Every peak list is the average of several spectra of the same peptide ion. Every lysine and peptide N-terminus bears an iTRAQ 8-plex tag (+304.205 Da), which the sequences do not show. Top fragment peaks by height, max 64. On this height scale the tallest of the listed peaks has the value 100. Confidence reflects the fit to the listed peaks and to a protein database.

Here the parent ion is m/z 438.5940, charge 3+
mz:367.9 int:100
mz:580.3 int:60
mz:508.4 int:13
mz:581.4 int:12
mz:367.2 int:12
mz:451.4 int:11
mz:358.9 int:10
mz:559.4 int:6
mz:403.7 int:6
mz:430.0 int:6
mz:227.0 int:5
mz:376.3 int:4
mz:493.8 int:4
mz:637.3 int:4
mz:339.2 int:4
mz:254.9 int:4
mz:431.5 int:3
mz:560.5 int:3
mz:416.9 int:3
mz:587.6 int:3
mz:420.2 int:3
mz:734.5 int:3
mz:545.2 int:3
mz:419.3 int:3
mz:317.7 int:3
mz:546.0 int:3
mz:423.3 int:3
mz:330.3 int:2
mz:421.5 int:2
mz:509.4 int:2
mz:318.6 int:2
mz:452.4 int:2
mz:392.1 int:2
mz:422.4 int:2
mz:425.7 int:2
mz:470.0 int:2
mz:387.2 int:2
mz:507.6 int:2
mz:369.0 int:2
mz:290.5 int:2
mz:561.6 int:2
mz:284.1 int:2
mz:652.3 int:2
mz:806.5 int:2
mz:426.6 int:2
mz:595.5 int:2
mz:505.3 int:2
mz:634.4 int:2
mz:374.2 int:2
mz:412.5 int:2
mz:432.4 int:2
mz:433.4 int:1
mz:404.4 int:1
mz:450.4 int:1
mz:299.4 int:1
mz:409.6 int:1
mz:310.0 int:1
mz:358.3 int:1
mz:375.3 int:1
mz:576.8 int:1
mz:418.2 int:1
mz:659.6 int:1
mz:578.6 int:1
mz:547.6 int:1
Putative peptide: AGFPEGK
How sure: confident, 99%
Also possible: n/a
Elemental formula: C46[13C]14H96N14[15N]2O16
Calculated monoisotopic mass: 1312.7601 Da
Protein: 5-methyltetrahydropteroyltriglutamate--homocysteine methyltransferase 1 (MS1, O50008)
Protein positions: 280-286
Protein's organism: Arabidopsis thaliana
Order not fixed by the main ion series: G2-F3
Peak labels:
m/z 451.4: y1
m/z 508.4: y2
m/z 637.3: y3
m/z 734.5: y4
m/z 367.9: y4++
m/z 470.0: y6++
m/z 376.3: b1
m/z 580.3: b3
m/z 358.9: y4-H2O++
m/z 452.4: y1 13C
m/z 509.4: y2 13C
m/z 581.4: b3 13C

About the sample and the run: Sample species: Arabidopsis thaliana. Frag. method: CID. Fragments were measured at unit resolution, so match them within 0.5 m/z.